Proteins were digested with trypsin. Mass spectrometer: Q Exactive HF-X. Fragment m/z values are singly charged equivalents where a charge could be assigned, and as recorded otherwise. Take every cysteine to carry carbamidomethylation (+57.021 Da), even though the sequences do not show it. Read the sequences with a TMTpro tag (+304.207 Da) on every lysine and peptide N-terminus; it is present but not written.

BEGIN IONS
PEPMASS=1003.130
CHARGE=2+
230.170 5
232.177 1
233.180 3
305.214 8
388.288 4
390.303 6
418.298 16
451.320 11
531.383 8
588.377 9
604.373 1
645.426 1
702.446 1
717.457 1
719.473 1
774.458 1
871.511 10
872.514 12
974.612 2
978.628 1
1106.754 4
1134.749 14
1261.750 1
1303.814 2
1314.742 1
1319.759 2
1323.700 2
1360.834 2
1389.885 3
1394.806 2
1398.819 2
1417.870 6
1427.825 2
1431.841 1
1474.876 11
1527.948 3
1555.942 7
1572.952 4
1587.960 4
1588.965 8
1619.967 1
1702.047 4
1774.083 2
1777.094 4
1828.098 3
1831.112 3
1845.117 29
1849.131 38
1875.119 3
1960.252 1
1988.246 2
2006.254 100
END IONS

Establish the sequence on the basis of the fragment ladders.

The precursor, m/z 1003.130 with charge state 2+, has neutral mass 2004.245 Da.

The y series is read from the C-terminus and starts from water plus a proton (19.018):
y1 451.320: +432.302 = K(+304.21)
y2 588.377: +137.057 = H
y3 774.458: +186.081 = W
y4 871.511: +97.053 = P
y5 1303.814: +432.303 = K(+304.21)
y6 1360.834: +57.020 = G
y ion 1474.876: +114.042 = tentatively N, or G + G
y ion 1587.960: +113.084 = L/I
How far from the last y ion to MH+? 417.29 = L/I with the terminal +304.21

For the b series, read from the N-terminus and start from a proton (1.007):
b1 418.298: +417.291 = L/I with the terminal +304.21
b2 531.383: +113.085 = L/I
b ion 645.426: +114.043 = tentatively N, or G + G
b ion 702.446: +57.020 = G
b ion 1134.749: +432.303 = K(+304.21)
b ion 1417.870: +283.121 = a gap that fits P + W (order open)
From the last b ion to the whole peptide (MH+, less water): 569.37 = a gap that fits H + K(+304.21) (order open)

What the steps support is LL<gap 114.043>GKPWHK; they leave the rest open. Read L as L or I.

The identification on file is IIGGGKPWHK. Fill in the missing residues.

114.043: GG, 114.043 by calculation
Its calculated mass is 2004.245 Da, and the precursor gives 2004.245.

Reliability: 99%
Ion assignments: 305.214 intact tag; 390.303 a1; 418.298 b1; 451.320 y1; 531.383 b2; 588.377 y2; 604.373 internal-GGGK; 645.426 b4; 702.446 b5; 774.458 y3; 871.511 y4; 1106.754 a6; 1134.749 b6; 1303.814 y5; 1360.834 y6; 1389.885 a8; 1417.870 b8; 1474.876 y8; 1587.960 y9